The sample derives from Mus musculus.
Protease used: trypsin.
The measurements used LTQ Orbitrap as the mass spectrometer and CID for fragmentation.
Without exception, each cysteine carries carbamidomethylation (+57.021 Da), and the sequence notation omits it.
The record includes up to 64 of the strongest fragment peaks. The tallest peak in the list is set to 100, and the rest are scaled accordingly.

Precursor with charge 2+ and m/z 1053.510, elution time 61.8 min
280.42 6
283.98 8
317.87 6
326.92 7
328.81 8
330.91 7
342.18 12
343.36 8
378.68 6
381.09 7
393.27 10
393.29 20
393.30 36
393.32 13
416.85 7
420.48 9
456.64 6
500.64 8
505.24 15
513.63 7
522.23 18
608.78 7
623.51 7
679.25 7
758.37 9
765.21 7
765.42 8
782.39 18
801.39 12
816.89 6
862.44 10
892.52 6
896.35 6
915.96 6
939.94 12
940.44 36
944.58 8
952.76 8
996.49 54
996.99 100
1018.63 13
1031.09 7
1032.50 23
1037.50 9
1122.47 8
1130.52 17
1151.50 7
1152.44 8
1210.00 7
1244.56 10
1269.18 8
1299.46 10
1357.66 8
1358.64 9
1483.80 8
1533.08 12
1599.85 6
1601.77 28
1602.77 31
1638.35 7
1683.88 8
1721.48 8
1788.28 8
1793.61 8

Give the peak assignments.
y4 = 522.23, y6 +FI = 782.39, y9 +GQY = 1130.52, y10 +N = 1244.56, y11 +L = 1357.66, y13 +PF = 1601.77, y13++ = 801.39, y16++ +GGY = 939.94, y17++ +I = 996.49, b4 = 342.18, b5 +Y = 505.24, b8 +PFL = 862.44, y17++ isotope = 996.99, y13 isotope = 1602.77

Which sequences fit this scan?
[Carbamyl]-AIGGYPFLNGQYFIQCSK (fairly high, 85%); else other (very low, 15%)

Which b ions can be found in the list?
b4, b5 and b8.

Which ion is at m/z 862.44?
Ion b8 is the peak at m/z 862.44: the first 8 residues (AIGGYPFL), charge 1+.